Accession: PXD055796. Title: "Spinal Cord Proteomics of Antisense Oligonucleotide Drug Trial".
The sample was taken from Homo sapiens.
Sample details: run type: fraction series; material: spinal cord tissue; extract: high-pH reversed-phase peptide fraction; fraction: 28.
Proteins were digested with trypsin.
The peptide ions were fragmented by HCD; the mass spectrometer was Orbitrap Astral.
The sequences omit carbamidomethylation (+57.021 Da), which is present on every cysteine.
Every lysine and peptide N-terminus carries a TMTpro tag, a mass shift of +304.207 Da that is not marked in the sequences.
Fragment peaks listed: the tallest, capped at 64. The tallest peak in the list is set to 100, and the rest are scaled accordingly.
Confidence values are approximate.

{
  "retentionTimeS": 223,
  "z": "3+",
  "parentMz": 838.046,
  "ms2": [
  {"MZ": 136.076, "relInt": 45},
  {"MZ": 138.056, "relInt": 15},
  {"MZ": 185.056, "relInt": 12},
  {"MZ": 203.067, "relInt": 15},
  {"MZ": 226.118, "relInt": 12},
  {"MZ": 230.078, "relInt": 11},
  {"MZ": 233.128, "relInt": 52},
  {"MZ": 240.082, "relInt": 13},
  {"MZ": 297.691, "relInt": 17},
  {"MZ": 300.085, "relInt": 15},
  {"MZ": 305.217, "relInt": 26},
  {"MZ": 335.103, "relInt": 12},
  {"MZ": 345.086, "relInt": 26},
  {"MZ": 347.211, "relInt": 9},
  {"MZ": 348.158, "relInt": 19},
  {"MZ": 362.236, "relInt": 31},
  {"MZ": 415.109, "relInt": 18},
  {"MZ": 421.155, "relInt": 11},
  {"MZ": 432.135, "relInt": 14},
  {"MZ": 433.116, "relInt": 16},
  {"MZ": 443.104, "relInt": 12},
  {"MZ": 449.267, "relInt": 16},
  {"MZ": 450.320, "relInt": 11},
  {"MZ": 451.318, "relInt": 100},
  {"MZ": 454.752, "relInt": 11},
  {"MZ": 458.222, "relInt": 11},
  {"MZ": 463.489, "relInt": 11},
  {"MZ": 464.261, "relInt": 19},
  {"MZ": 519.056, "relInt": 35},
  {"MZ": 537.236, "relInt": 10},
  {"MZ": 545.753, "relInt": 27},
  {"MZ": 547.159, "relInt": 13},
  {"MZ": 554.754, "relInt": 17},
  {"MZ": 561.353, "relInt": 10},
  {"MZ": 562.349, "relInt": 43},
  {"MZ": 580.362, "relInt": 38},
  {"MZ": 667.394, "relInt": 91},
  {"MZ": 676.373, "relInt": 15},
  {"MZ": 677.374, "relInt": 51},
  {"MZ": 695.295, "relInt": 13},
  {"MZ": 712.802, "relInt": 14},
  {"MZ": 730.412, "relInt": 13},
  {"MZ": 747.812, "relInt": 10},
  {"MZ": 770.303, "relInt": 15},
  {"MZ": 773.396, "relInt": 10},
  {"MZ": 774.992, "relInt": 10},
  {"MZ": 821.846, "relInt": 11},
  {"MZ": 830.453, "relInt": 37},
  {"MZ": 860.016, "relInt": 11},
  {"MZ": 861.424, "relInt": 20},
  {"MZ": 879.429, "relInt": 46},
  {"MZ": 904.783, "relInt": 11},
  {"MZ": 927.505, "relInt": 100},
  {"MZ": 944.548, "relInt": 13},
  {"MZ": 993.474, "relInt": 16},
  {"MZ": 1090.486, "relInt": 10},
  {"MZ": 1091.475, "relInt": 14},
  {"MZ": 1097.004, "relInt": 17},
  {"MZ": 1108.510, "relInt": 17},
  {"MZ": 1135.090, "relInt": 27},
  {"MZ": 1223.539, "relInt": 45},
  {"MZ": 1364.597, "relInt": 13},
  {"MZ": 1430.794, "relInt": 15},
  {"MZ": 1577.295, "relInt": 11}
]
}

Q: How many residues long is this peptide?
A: It has 17 residues.

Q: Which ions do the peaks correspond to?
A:
- immonium Y, 136.076
- int DS-H2O, 185.056
- int DS, 203.067
- int DN, 230.078
- int PYS, 348.158
- b1, 362.236
- int CPY, 421.155
- int DSDN, 432.135
- int DDSD, 433.116
- b2, 449.267
- y1, 451.318
- y5++, 464.261
- b3, 562.349
- y2, 580.362
- y3, 667.394
- b4, 677.374
- y4, 830.453
- b6-H2O, 861.424
- b6, 879.429
- y5, 927.505
- b7, 993.474
- b8-H2O, 1090.486
- b8-NH3, 1091.475
- b8, 1108.510
- b9, 1223.539

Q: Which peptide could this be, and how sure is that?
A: GSLDSDNDDSDCPYSEK (0.99)

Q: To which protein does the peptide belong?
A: Electrogenic sodium bicarbonate cotransporter 1 (SLC4A4, Q9Y6R1), residues 1025 to 1041.

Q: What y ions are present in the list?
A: y1, y2, y3, y4 and y5.

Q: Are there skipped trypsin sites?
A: No missed cleavages.

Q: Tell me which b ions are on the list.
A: b1, b2, b3, b4, b6, b7, b8 and b9.